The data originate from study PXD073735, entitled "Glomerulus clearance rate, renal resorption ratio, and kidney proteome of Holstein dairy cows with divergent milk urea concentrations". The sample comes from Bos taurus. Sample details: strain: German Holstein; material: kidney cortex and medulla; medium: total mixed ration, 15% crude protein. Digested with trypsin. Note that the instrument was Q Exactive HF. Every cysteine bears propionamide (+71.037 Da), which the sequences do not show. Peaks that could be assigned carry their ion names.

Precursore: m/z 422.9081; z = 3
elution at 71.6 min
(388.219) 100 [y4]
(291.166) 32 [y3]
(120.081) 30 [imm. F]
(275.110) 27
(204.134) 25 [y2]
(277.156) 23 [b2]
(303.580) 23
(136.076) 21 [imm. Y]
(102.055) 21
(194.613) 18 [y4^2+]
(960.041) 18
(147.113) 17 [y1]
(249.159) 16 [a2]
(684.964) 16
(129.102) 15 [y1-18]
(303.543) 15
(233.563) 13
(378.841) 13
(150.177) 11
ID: IYFTQLLPSGK
Est. probability: 99%
PTMs: none; Mass error: +0.4 ppm; Taxon: Bos taurus; Measured neutral mass: 1265.702 Da; Order not fixed by the main ion series: I1-Y2, F3-L7